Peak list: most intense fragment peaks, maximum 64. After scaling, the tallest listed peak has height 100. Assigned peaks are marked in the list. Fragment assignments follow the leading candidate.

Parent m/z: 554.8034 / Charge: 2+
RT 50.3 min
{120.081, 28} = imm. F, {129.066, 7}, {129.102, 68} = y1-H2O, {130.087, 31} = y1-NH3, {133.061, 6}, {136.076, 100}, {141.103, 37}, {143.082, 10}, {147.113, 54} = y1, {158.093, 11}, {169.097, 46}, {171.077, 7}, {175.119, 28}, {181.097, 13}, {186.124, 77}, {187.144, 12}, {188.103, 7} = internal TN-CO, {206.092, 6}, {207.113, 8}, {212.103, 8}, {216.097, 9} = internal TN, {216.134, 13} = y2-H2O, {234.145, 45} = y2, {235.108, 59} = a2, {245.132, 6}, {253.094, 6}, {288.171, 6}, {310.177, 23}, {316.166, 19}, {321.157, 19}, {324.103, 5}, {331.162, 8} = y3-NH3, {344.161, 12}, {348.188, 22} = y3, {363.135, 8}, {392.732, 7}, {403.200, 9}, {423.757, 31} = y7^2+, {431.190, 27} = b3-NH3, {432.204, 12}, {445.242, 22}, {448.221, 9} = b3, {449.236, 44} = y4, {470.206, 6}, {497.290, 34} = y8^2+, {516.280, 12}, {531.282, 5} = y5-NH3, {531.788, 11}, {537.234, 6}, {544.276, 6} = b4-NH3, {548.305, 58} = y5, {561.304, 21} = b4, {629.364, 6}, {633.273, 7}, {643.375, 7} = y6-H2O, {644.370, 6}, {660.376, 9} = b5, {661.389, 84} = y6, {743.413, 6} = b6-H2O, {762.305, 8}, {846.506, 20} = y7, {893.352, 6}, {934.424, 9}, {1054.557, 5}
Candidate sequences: {"DFK[Carbamidomethyl]IVTNSK": 0.90}
PTMs: carbamidomethylation on K3; Formula: C49H81N13O16; Calculated monoisotopic mass: 1107.5924 Da; Precursor mass error: -0.2 ppm; Order not fixed by the main ion series: none

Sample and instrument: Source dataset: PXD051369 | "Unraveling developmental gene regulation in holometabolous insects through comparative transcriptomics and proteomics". Organism(s): Bombyx mori. The sample: material: whole animal; time: egg, freshly laid (white); stage: egg. Enzyme: trypsin. Recorded with HCD fragmentation (instrument: Orbitrap Exploris 480).